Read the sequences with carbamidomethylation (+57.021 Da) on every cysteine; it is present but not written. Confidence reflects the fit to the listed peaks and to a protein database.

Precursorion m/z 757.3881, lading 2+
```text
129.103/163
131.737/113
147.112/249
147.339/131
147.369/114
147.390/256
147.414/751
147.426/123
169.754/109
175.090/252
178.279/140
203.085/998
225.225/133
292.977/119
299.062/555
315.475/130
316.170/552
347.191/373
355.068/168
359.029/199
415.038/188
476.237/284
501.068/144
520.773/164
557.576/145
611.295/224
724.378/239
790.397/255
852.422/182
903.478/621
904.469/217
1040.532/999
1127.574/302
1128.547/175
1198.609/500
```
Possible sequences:
1. MALASHLQSVEAEK: 0.99
Mods: none | Mass error: +0.7 ppm | Explained intensity: 60% | Bond coverage: 9 of 13 | Precursor neutral mass: 1512.762 Da | Peptide ends: one end was not made by the enzyme | Order taken from the database: M1-A2, Q8-V10, A12-E13
Marked peaks: {"y1": 147.112, "y3": 347.191, "y4": 476.237, "y7": 790.397, "y8": 903.478, "y9": 1040.532, "y9++": 520.773, "y10": 1127.574, "y11": 1198.609, "b2": 203.085, "b3": 316.170, "b6": 611.295, "b7": 724.378, "y1-H2O": 129.103, "a2": 175.090}

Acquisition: The study's record names Spodoptera frugiperda and Trichoplusia ni. The sample: strain: High Five; material: cells; extract: tryptic peptides, high pH reversed-phase prefractionated; method: MaxQuant Andromeda peak list, HCD FTMS. Proteolytic enzyme: trypsin. The software merged each recognised isotope cluster into one peak at charge 1.